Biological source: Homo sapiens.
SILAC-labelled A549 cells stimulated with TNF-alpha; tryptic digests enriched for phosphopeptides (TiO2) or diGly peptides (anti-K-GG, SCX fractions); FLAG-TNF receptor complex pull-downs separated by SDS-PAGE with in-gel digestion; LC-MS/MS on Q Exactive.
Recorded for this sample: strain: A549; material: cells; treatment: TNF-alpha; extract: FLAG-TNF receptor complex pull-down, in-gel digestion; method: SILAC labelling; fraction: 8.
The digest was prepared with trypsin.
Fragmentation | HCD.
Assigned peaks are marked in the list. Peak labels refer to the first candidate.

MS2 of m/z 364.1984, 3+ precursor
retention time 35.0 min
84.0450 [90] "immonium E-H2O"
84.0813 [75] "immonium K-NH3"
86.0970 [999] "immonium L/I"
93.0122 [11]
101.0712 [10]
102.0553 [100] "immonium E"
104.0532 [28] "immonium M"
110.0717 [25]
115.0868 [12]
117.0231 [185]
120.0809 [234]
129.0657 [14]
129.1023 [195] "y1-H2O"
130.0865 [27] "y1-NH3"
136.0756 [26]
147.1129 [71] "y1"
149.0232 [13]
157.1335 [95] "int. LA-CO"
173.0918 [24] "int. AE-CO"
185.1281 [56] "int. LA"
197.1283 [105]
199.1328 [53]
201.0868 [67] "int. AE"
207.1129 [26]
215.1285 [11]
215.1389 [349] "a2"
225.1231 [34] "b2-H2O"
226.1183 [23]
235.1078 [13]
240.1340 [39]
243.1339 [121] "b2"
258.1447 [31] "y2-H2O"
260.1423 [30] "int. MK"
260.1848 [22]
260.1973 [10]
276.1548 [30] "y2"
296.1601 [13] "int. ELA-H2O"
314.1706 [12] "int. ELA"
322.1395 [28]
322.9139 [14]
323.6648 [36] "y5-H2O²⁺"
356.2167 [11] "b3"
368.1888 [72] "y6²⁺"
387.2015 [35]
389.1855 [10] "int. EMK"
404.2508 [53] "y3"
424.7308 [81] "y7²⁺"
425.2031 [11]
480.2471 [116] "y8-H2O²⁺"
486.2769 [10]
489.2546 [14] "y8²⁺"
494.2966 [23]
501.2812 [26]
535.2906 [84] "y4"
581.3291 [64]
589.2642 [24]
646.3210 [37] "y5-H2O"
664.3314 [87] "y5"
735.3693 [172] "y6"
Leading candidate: LELAEMKEK (prob. 99%)
Modified residues: none
Elemental formula: C47H83N11O16S
Precursor mass error: -0.6 ppm
Bond coverage: 8 of 8
Source protein: c-Myc-binding protein (MYCBP, Q99417)
Position in protein: 67-75
Organism: Homo sapiens
Precursor neutral mass: 1089.573 Da
Residues the ladder does not order: none